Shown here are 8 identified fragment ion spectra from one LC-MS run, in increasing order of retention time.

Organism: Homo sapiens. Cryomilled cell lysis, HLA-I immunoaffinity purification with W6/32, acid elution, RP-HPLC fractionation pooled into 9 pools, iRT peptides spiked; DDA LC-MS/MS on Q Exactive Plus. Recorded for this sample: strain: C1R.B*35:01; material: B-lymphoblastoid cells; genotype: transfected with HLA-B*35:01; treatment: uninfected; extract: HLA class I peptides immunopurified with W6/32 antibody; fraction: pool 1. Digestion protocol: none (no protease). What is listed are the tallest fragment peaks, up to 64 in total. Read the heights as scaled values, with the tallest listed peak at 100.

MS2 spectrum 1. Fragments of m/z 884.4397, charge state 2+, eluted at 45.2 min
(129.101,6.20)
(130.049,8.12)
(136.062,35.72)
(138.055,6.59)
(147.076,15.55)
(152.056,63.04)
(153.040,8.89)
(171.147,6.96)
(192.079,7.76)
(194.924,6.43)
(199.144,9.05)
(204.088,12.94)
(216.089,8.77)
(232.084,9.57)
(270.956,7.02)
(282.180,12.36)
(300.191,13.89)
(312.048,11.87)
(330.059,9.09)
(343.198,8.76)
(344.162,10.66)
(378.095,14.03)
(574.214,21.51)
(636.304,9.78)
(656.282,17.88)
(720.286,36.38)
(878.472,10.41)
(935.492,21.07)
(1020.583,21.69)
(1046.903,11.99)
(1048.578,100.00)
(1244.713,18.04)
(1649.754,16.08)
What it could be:
- VVTIQEAHGLPVM[Oxidation]DDQ: strong
Chemical formula: C75H122N20O27S
Bonds covered: 6 of 15
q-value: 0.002
Order taken from the database: I4-H8, P11-D15
Assigned peaks:
(129.101,6.20) ?
(130.049,8.12) y1-NH3
(136.062,35.72) ?
(138.055,6.59) ?
(147.076,15.55) y1
(152.056,63.04) ?
(153.040,8.89) ?
(171.147,6.96) a2
(192.079,7.76) ?
(194.924,6.43) ?
(199.144,9.05) b2
(204.088,12.94) ?
(216.089,8.77) ?
(232.084,9.57) ?
(270.956,7.02) ?
(282.180,12.36) b3-H2O
(300.191,13.89) b3
(312.048,11.87) ?
(330.059,9.09) ?
(343.198,8.76) int TIQ
(344.162,10.66) int PVM[Oxidation]
(378.095,14.03) int M[Oxidation]DD
(574.214,21.51) int PVM[Oxidation]DD
(636.304,9.78) ?
(656.282,17.88) ?
(720.286,36.38) y6
(878.472,10.41) b8
(935.492,21.07) b9
(1020.583,21.69) a10
(1046.903,11.99) ?
(1048.578,100.00) b10
(1244.713,18.04) ?
(1649.754,16.08) ?

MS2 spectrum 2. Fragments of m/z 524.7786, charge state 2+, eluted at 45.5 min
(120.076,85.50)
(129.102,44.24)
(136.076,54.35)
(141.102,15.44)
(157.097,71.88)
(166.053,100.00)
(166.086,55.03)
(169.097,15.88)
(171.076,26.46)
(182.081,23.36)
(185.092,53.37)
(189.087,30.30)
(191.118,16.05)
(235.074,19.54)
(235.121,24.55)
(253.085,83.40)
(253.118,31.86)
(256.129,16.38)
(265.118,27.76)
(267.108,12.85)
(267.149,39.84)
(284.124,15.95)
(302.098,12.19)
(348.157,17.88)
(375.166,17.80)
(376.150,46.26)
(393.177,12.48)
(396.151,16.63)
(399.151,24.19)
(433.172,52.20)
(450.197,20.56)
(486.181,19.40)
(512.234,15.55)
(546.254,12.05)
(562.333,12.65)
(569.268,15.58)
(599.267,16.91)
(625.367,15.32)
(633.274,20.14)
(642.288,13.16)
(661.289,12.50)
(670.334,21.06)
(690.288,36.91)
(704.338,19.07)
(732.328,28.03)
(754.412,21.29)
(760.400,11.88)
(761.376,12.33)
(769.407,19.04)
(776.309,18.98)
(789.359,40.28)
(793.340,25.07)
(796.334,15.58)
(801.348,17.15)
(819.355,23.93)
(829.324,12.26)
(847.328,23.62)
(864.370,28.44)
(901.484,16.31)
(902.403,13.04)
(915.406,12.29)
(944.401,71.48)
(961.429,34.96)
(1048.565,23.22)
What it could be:
- FFEHEVKL: strong
Chemical formula: C51H73N11O13
Bonds covered: 5 of 7
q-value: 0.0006
Order taken from the database: H4-E5, K7-L8
Assigned peaks:
(120.076,85.50) ?
(129.102,44.24) ?
(136.076,54.35) ?
(141.102,15.44) ?
(157.097,71.88) ?
(166.053,100.00) ?
(166.086,55.03) ?
(169.097,15.88) ?
(171.076,26.46) ?
(182.081,23.36) ?
(185.092,53.37) ?
(189.087,30.30) ?
(191.118,16.05) ?
(235.074,19.54) ?
(235.121,24.55) ?
(253.085,83.40) ?
(253.118,31.86) ?
(256.129,16.38) ?
(265.118,27.76) ?
(267.108,12.85) ?
(267.149,39.84) a2
(284.124,15.95) ?
(302.098,12.19) ?
(348.157,17.88) ?
(375.166,17.80) ?
(376.150,46.26) ?
(393.177,12.48) ?
(396.151,16.63) ?
(399.151,24.19) ?
(433.172,52.20) ?
(450.197,20.56) ?
(486.181,19.40) ?
(512.234,15.55) ?
(546.254,12.05) ?
(562.333,12.65) ?
(569.268,15.58) ?
(599.267,16.91) ?
(625.367,15.32) y5
(633.274,20.14) ?
(642.288,13.16) ?
(661.289,12.50) ?
(670.334,21.06) ?
(690.288,36.91) b5
(704.338,19.07) ?
(732.328,28.03) ?
(754.412,21.29) y6
(760.400,11.88) ?
(761.376,12.33) ?
(769.407,19.04) ?
(776.309,18.98) ?
(789.359,40.28) b6
(793.340,25.07) ?
(796.334,15.58) ?
(801.348,17.15) ?
(819.355,23.93) ?
(829.324,12.26) ?
(847.328,23.62) ?
(864.370,28.44) ?
(901.484,16.31) y7
(902.403,13.04) ?
(915.406,12.29) ?
(944.401,71.48) ?
(961.429,34.96) ?
(1048.565,23.22) ?

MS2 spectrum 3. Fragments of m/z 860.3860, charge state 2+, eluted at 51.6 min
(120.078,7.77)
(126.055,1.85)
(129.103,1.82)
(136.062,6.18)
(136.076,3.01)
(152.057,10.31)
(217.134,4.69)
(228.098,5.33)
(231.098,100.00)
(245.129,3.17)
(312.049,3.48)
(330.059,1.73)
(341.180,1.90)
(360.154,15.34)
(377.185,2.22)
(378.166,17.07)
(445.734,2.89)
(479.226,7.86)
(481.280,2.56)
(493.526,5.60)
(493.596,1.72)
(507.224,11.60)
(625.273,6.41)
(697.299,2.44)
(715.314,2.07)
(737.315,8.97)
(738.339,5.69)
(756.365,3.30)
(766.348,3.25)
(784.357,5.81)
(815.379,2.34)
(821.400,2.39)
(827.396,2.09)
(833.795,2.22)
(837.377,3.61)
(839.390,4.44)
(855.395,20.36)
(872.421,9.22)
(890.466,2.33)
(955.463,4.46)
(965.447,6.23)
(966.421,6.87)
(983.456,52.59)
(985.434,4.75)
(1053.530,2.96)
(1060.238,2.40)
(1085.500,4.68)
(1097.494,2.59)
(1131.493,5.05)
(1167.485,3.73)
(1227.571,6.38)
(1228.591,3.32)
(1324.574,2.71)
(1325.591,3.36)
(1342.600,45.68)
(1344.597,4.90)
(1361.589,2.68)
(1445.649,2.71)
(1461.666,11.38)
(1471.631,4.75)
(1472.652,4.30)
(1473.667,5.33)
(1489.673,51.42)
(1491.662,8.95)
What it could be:
- GSTISNSHAQPFDFPD: strong
Chemical formula: C75H106N20O27
Bonds covered: 7 of 15
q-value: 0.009
Order taken from the database: G1-I4, S5-H8, P11-F12, P15-D16
Assigned peaks:
(120.078,7.77) Imm-F
(126.055,1.85) ?
(129.103,1.82) ?
(136.062,6.18) ?
(136.076,3.01) ?
(152.057,10.31) ?
(217.134,4.69) int PF-CO
(228.098,5.33) b3-H2O
(231.098,100.00) y2
(245.129,3.17) int PF
(312.049,3.48) ?
(330.059,1.73) ?
(341.180,1.90) b4-H2O
(360.154,15.34) y3-H2O
(377.185,2.22) ?
(378.166,17.07) y3
(445.734,2.89) ?
(479.226,7.86) ?
(481.280,2.56) ?
(493.526,5.60) ?
(493.596,1.72) ?
(507.224,11.60) int PFDF
(625.273,6.41) ?
(697.299,2.44) ?
(715.314,2.07) ?
(737.315,8.97) y6
(738.339,5.69) ?
(756.365,3.30) a8
(766.348,3.25) b8-H2O
(784.357,5.81) b8
(815.379,2.34) ?
(821.400,2.39) ?
(827.396,2.09) a9
(833.795,2.22) ?
(837.377,3.61) b9-H2O
(839.390,4.44) ?
(855.395,20.36) b9
(872.421,9.22) ?
(890.466,2.33) ?
(955.463,4.46) a10
(965.447,6.23) b10-H2O
(966.421,6.87) b10-NH3
(983.456,52.59) b10
(985.434,4.75) ?
(1053.530,2.96) ?
(1060.238,2.40) ?
(1085.500,4.68) ?
(1097.494,2.59) ?
(1131.493,5.05) ?
(1167.485,3.73) ?
(1227.571,6.38) b12
(1228.591,3.32) ?
(1324.574,2.71) ?
(1325.591,3.36) ?
(1342.600,45.68) b13
(1344.597,4.90) ?
(1361.589,2.68) y12
(1445.649,2.71) ?
(1461.666,11.38) ?
(1471.631,4.75) ?
(1472.652,4.30) b14-NH3
(1473.667,5.33) b14-NH3 iso1
(1489.673,51.42) b14
(1491.662,8.95) ?

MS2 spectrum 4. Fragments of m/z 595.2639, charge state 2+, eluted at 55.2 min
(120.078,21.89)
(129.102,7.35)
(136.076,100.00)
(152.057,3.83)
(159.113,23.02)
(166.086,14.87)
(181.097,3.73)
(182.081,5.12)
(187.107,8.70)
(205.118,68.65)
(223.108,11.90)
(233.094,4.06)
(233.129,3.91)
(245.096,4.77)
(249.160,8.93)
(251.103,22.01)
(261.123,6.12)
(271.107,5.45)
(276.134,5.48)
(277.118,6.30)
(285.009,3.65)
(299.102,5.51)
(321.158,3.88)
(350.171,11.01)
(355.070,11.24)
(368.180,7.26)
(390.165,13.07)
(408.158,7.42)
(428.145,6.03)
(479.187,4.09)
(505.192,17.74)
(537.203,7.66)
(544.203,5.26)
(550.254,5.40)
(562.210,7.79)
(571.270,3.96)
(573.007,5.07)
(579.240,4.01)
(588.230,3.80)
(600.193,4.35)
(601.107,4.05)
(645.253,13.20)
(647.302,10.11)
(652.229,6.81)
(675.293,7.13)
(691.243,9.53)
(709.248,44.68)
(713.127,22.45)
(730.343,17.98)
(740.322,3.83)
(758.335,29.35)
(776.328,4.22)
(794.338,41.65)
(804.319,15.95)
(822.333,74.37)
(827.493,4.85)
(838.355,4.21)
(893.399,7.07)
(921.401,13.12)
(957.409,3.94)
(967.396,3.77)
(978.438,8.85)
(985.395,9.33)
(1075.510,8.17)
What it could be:
- M[Oxidation]PYEDGIYSV: very strong
Chemical formula: C53H76N10O19S
Bonds covered: 7 of 9
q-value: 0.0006
Order taken from the database: M1-P2, S9-V10
Assigned peaks:
(120.078,21.89) ?
(129.102,7.35) ?
(136.076,100.00) Imm-Y
(152.057,3.83) ?
(159.113,23.02) ?
(166.086,14.87) ?
(181.097,3.73) b2-CH4SO
(182.081,5.12) ?
(187.107,8.70) y2-H2O
(205.118,68.65) y2
(223.108,11.90) int YS-CO
(233.094,4.06) int YS-H2O
(233.129,3.91) int PY-CO
(245.096,4.77) b2
(249.160,8.93) ?
(251.103,22.01) int YS
(261.123,6.12) int PY
(271.107,5.45) ?
(276.134,5.48) ?
(277.118,6.30) ?
(285.009,3.65) ?
(299.102,5.51) ?
(321.158,3.88) ?
(350.171,11.01) y3-H2O
(355.070,11.24) ?
(368.180,7.26) y3
(390.165,13.07) int PYE
(408.158,7.42) b3
(428.145,6.03) ?
(479.187,4.09) ?
(505.192,17.74) int PYED
(537.203,7.66) b4
(544.203,5.26) ?
(550.254,5.40) ?
(562.210,7.79) int PYEDG
(571.270,3.96) ?
(573.007,5.07) ?
(579.240,4.01) ?
(588.230,3.80) b5-CH4SO
(600.193,4.35) ?
(601.107,4.05) ?
(645.253,13.20) b6-CH4SO
(647.302,10.11) ?
(652.229,6.81) b5
(675.293,7.13) int PYEDGI
(691.243,9.53) b6-H2O
(709.248,44.68) b6
(713.127,22.45) ?
(730.343,17.98) ?
(740.322,3.83) ?
(758.335,29.35) b7-CH4SO
(776.328,4.22) ?
(794.338,41.65) a7
(804.319,15.95) b7-H2O
(822.333,74.37) b7
(827.493,4.85) ?
(838.355,4.21) ?
(893.399,7.07) ?
(921.401,13.12) b8-CH4SO
(957.409,3.94) ?
(967.396,3.77) b8-H2O
(978.438,8.85) ?
(985.395,9.33) b8
(1075.510,8.17) ?

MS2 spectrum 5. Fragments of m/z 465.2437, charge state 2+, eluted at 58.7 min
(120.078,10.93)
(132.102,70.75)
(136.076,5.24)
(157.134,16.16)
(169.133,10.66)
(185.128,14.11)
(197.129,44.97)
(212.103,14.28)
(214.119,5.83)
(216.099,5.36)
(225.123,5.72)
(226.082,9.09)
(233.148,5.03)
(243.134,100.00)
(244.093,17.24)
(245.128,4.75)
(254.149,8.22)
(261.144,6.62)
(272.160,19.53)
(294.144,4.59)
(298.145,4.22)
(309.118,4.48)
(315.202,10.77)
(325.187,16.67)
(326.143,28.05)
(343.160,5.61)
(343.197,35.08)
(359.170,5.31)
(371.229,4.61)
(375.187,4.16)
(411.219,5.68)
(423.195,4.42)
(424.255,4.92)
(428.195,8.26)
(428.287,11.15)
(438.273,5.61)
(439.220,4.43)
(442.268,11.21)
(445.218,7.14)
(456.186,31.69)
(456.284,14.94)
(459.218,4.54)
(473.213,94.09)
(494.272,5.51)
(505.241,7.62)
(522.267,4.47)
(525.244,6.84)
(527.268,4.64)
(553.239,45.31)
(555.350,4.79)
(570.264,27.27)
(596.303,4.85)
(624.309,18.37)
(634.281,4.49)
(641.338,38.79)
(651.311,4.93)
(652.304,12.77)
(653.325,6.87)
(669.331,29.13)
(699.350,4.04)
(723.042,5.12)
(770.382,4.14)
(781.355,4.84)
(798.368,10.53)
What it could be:
- FPNNPVEL: strong
Chemical formula: C43H64N10O13
Bonds covered: 6 of 7
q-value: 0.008
Order taken from the database: F1-P2
Assigned peaks:
(120.078,10.93) Imm-F
(132.102,70.75) y1
(136.076,5.24) ?
(157.134,16.16) ?
(169.133,10.66) int PV-CO
(185.128,14.11) ?
(197.129,44.97) int PV
(212.103,14.28) int PN
(214.119,5.83) ?
(216.099,5.36) ?
(225.123,5.72) ?
(226.082,9.09) ?
(233.148,5.03) ?
(243.134,100.00) y2-H2O
(244.093,17.24) ?
(245.128,4.75) b2
(254.149,8.22) ?
(261.144,6.62) y2
(272.160,19.53) ?
(294.144,4.59) ?
(298.145,4.22) ?
(309.118,4.48) ?
(315.202,10.77) ?
(325.187,16.67) ?
(326.143,28.05) int PNN
(343.160,5.61) ?
(343.197,35.08) ?
(359.170,5.31) b3
(371.229,4.61) ?
(375.187,4.16) ?
(411.219,5.68) ?
(423.195,4.42) int PNNP
(424.255,4.92) ?
(428.195,8.26) ?
(428.287,11.15) ?
(438.273,5.61) ?
(439.220,4.43) ?
(442.268,11.21) ?
(445.218,7.14) a4
(456.186,31.69) b4-NH3
(456.284,14.94) ?
(459.218,4.54) ?
(473.213,94.09) b4
(494.272,5.51) ?
(505.241,7.62) ?
(522.267,4.47) int PNNPV
(525.244,6.84) ?
(527.268,4.64) ?
(553.239,45.31) b5-NH3
(555.350,4.79) ?
(570.264,27.27) b5
(596.303,4.85) ?
(624.309,18.37) ?
(634.281,4.49) ?
(641.338,38.79) a6
(651.311,4.93) int PNNPVE
(652.304,12.77) b6-NH3
(653.325,6.87) ?
(669.331,29.13) b6
(699.350,4.04) ?
(723.042,5.12) ?
(770.382,4.14) a7
(781.355,4.84) b7-NH3
(798.368,10.53) b7

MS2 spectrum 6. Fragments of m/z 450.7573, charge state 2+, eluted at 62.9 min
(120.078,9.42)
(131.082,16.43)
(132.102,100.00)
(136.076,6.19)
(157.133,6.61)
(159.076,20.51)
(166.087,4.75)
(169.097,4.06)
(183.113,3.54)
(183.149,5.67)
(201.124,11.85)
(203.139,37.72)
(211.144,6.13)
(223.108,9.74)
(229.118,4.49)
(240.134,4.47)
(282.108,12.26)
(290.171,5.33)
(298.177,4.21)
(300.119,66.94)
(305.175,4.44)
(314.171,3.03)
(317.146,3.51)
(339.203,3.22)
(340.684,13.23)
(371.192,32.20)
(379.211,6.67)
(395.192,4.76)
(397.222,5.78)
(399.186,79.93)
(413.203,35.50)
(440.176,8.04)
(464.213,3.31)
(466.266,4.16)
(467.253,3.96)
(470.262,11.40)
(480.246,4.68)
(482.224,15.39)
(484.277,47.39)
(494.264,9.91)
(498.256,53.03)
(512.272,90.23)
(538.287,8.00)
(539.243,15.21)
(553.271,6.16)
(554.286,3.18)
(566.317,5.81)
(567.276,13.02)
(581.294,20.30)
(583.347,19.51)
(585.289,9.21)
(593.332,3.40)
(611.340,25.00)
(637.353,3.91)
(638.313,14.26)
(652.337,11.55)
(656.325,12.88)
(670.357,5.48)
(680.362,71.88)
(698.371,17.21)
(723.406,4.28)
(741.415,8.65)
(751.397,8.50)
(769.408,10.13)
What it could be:
- LPSDVVSAL: very strong
Chemical formula: C40H69N9O14
Bonds covered: 7 of 8
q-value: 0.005
Order taken from the database: L1-P2
Assigned peaks:
(120.078,9.42) ?
(131.082,16.43) int SA-CO
(132.102,100.00) y1
(136.076,6.19) ?
(157.133,6.61) ?
(159.076,20.51) int SA
(166.087,4.75) ?
(169.097,4.06) ?
(183.113,3.54) ?
(183.149,5.67) a2
(201.124,11.85) ?
(203.139,37.72) y2
(211.144,6.13) b2
(223.108,9.74) ?
(229.118,4.49) ?
(240.134,4.47) ?
(282.108,12.26) int PSD-H2O
(290.171,5.33) y3
(298.177,4.21) b3
(300.119,66.94) int PSD
(305.175,4.44) ?
(314.171,3.03) int DVV
(317.146,3.51) ?
(339.203,3.22) ?
(340.684,13.23) ?
(371.192,32.20) ?
(379.211,6.67) ?
(395.192,4.76) b4-H2O
(397.222,5.78) ?
(399.186,79.93) int PSDV
(413.203,35.50) b4
(440.176,8.04) ?
(464.213,3.31) ?
(466.266,4.16) ?
(467.253,3.96) ?
(470.262,11.40) ?
(480.246,4.68) ?
(482.224,15.39) ?
(484.277,47.39) a5
(494.264,9.91) b5-H2O
(498.256,53.03) int PSDVV
(512.272,90.23) b5
(538.287,8.00) ?
(539.243,15.21) ?
(553.271,6.16) ?
(554.286,3.18) ?
(566.317,5.81) ?
(567.276,13.02) ?
(581.294,20.30) ?
(583.347,19.51) a6
(585.289,9.21) int PSDVVS
(593.332,3.40) b6-H2O
(611.340,25.00) b6
(637.353,3.91) ?
(638.313,14.26) ?
(652.337,11.55) ?
(656.325,12.88) ?
(670.357,5.48) ?
(680.362,71.88) b7-H2O
(698.371,17.21) b7
(723.406,4.28) ?
(741.415,8.65) a8
(751.397,8.50) b8-H2O
(769.408,10.13) b8

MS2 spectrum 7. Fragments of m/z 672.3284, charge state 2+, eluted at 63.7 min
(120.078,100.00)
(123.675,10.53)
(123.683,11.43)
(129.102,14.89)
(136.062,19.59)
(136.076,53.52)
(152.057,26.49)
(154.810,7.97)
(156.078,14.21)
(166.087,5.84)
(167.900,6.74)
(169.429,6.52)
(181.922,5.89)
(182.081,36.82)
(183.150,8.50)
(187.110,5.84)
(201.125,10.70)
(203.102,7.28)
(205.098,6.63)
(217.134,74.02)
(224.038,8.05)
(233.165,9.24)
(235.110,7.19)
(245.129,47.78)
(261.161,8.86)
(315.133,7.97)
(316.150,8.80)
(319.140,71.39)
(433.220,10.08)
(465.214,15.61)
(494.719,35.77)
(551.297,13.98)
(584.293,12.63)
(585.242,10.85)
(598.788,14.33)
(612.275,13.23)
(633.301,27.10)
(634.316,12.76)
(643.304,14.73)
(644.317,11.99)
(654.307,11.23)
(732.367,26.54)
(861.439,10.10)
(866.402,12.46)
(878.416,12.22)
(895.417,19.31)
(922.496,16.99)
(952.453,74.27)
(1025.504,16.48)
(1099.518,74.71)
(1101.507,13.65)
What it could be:
- FPFGYVSNIHY: very strong
Chemical formula: C67H86N14O16
Bonds covered: 8 of 10
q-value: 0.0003
Order taken from the database: S7-I9
Assigned peaks:
(120.078,100.00) Imm-F
(123.675,10.53) ?
(123.683,11.43) ?
(129.102,14.89) ?
(136.062,19.59) ?
(136.076,53.52) Imm-Y
(152.057,26.49) ?
(154.810,7.97) ?
(156.078,14.21) ?
(166.087,5.84) ?
(167.900,6.74) ?
(169.429,6.52) ?
(181.922,5.89) ?
(182.081,36.82) y1
(183.150,8.50) ?
(187.110,5.84) ?
(201.125,10.70) ?
(203.102,7.28) ?
(205.098,6.63) int FG
(217.134,74.02) a2
(224.038,8.05) ?
(233.165,9.24) ?
(235.110,7.19) ?
(245.129,47.78) b2
(261.161,8.86) ?
(315.133,7.97) ?
(316.150,8.80) ?
(319.140,71.39) y2
(433.220,10.08) ?
(465.214,15.61) int PFGY
(494.719,35.77) ?
(551.297,13.98) ?
(584.293,12.63) ?
(585.242,10.85) ?
(598.788,14.33) y10++
(612.275,13.23) b5
(633.301,27.10) y5
(634.316,12.76) ?
(643.304,14.73) ?
(644.317,11.99) ?
(654.307,11.23) ?
(732.367,26.54) y6
(861.439,10.10) ?
(866.402,12.46) ?
(878.416,12.22) y7-NH3
(895.417,19.31) y7
(922.496,16.99) ?
(952.453,74.27) y8
(1025.504,16.48) b9
(1099.518,74.71) y9
(1101.507,13.65) ?

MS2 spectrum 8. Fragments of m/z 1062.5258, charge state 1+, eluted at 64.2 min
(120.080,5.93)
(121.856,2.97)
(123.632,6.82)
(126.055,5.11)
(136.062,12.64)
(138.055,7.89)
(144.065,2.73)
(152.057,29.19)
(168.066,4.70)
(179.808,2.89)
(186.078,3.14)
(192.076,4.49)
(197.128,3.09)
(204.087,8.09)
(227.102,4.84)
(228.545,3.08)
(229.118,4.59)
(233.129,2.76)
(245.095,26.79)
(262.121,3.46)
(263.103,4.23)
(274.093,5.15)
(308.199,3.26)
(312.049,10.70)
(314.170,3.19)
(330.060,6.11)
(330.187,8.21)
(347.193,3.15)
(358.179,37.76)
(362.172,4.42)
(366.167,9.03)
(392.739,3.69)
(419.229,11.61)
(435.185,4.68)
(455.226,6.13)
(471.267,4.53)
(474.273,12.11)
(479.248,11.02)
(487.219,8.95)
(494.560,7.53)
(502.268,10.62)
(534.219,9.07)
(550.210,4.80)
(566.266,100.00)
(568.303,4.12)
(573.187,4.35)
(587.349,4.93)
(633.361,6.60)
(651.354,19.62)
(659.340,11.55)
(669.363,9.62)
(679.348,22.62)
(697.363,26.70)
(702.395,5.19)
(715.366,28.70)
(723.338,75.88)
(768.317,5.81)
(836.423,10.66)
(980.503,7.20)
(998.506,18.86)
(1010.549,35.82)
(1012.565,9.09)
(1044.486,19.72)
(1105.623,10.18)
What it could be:
- EPLPM[Oxidation]LPSY: very strong
Chemical formula: C49H75N9O15S
Bonds covered: 4 of 8
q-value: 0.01
Order taken from the database: E1-P2, P4-M5, P7-Y9
Assigned peaks:
(120.080,5.93) ?
(121.856,2.97) ?
(123.632,6.82) ?
(126.055,5.11) ?
(136.062,12.64) ?
(138.055,7.89) ?
(144.065,2.73) ?
(152.057,29.19) ?
(168.066,4.70) ?
(179.808,2.89) ?
(186.078,3.14) ?
(192.076,4.49) ?
(197.128,3.09) ?
(204.087,8.09) ?
(227.102,4.84) b2
(228.545,3.08) ?
(229.118,4.59) ?
(233.129,2.76) ?
(245.095,26.79) ?
(262.121,3.46) ?
(263.103,4.23) ?
(274.093,5.15) ?
(308.199,3.26) int PLP
(312.049,10.70) ?
(314.170,3.19) ?
(330.060,6.11) ?
(330.187,8.21) ?
(347.193,3.15) ?
(358.179,37.76) int LPM[Oxidation]
(362.172,4.42) ?
(366.167,9.03) y3
(392.739,3.69) ?
(419.229,11.61) b4-H2O
(435.185,4.68) ?
(455.226,6.13) ?
(471.267,4.53) int LPM[Oxidation]L
(474.273,12.11) ?
(479.248,11.02) y4
(487.219,8.95) ?
(494.560,7.53) ?
(502.268,10.62) ?
(534.219,9.07) ?
(550.210,4.80) ?
(566.266,100.00) b5-H2O
(568.303,4.12) ?
(573.187,4.35) ?
(587.349,4.93) ?
(633.361,6.60) b6-CH4SO
(651.354,19.62) ?
(659.340,11.55) y6-CH4SO
(669.363,9.62) a6
(679.348,22.62) b6-H2O
(697.363,26.70) b6
(702.395,5.19) ?
(715.366,28.70) ?
(723.338,75.88) y6
(768.317,5.81) ?
(836.423,10.66) y7
(980.503,7.20) ?
(998.506,18.86) ?
(1010.549,35.82) ?
(1012.565,9.09) ?
(1044.486,19.72) ?
(1105.623,10.18) ?